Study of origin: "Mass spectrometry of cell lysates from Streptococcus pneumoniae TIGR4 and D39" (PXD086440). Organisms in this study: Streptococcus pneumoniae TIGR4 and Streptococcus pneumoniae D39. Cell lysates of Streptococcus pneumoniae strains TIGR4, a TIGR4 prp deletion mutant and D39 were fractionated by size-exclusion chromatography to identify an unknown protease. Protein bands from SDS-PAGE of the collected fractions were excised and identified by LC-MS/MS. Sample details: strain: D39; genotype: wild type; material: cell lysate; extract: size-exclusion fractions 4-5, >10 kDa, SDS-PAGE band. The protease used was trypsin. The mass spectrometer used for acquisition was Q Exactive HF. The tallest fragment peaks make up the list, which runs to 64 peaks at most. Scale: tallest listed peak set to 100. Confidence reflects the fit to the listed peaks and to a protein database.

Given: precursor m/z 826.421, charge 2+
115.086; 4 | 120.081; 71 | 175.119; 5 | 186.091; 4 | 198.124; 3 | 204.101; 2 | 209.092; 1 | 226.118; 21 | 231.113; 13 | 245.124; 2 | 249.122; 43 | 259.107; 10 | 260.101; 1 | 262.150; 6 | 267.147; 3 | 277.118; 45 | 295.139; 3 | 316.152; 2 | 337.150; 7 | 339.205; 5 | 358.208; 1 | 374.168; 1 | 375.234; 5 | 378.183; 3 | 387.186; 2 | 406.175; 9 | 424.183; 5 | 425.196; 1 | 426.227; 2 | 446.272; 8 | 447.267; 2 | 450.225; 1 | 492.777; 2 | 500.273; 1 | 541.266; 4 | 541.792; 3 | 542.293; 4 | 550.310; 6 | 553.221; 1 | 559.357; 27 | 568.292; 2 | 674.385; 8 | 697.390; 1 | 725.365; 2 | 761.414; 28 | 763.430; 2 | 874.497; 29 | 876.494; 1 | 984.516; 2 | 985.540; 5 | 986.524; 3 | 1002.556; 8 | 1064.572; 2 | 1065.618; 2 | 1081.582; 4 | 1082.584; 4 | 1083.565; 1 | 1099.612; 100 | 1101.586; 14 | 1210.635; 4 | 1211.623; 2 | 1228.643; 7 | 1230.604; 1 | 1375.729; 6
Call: EFFEPQLSDLALSR
How sure: 0.99
Monoisotopic mass: 1650.8253 Da | Explained intensity: 84% | Measured neutral mass: 1650.827 Da
Peak annotations: 175.12 -> y1 +R; 262.15 -> y2 +S; 375.23 -> y3 +L; 446.27 -> y4 +A; 559.36 -> y5 +L; 674.39 -> y6 +D; 761.41 -> y7 +S; 874.50 -> y8 +L; 1002.56 -> y9 +Q; 1099.61 -> y10 +P; 550.31 -> y10²⁺; 1228.64 -> y11 +E; 1375.73 -> y12 +F; 277.12 -> b2 +EF; 424.18 -> b3 +F; 553.22 -> b4 +E; 245.12 -> y2-NH3; 358.21 -> y3-NH3; 985.54 -> y9-NH3; 492.78 -> y9-H2O²⁺; 1082.58 -> y10-NH3; 541.79 -> y10-NH3²⁺; 1210.64 -> y11-H2O; 1211.62 -> y11-NH3; 259.11 -> b2-H2O; 406.18 -> b3-H2O; 249.12 -> a2; 198.12 -> internal PQ-CO; 226.12 -> internal PQ; 316.15 -> internal LSD; 339.21 -> internal PQL; 374.17 -> internal FEP; 387.19 -> internal SDLA; 120.08 -> imm F; 542.29 -> y10-NH3²⁺ M+1